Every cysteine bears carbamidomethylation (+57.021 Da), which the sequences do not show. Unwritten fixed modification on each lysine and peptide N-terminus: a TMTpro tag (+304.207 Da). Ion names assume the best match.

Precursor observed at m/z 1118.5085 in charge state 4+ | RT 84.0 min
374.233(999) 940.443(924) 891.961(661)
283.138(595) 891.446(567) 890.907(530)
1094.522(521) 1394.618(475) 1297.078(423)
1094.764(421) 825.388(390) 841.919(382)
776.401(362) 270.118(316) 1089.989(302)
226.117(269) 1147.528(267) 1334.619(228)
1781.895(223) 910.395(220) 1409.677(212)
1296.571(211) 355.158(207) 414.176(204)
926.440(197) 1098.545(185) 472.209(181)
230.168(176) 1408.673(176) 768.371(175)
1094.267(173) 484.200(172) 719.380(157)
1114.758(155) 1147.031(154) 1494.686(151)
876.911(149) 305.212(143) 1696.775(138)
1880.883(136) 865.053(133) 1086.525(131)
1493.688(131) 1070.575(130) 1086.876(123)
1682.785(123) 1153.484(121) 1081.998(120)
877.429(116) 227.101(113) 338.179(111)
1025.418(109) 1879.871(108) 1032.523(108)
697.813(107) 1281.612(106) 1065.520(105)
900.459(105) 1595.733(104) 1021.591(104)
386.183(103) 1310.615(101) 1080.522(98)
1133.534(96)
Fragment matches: 270.118: y2+ +HN | 910.395: y8+ | 1025.418: y9+ +D | 1153.484: y10+ +Q | 1394.618: y13+ +GAI | 697.813: y13++ | 1493.688: y14+ +V | 1089.989: y20++ | 1296.571: y24++ | 1696.775: y31++ | 472.209: b1+ +S(ph) | 768.371: b10++ | 825.388: b11++ +N | 890.907: b12++ +M | 1879.871: b13+ +V | 940.443: b13++ | 1147.031: b17++ | 719.380: b10-H3PO4++ | 776.401: b11-H3PO4++ | 841.919: b12-H3PO4++ | 1781.895: b13-H3PO4+ | 891.446: b13-H3PO4++ | 1032.523: b16-H3PO4++ | 226.117: PQ internal | 227.101: PE internal | 283.138: PQG internal | 355.158: PEQ internal | 414.176: PQGM internal | 484.200: PEQE internal | 305.212: whole tag | 1147.528: b17++ isotope | 1297.078: y24++ isotope | 1494.686: y14+ isotope | 1880.883: b13+ isotope
Candidate: S(ph)PPREQVIEDNMVPQGMPEQETTVGAIQDHTESSVHN (strong)
Modifications: phosphorylation on S1
Elemental formula: C177[13C]7H294N51[15N]2O70PS2
Mass error: -8.5 ppm
Explained intensity: 60%
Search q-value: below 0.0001
Neutral mass: 4470.005 Da
Stretches of unproven order: P2-Q6, V7-D10, P14-M17, P18-T23, G25-I27, H30-V35, H36-N37

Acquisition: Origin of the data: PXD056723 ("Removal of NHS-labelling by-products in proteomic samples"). The study covers Homo sapiens and Bos taurus. The sample: strain: Expi293; material: cell line tryptic peptides; treatment: pooled quench conditions; extract: phosphopeptide enriched (Zr IMAC); pooled channels: Tris, hydroxylamine, methylamine quench. The protein sample was treated with trypsin for digestion. Measured on Orbitrap Ascend (HCD).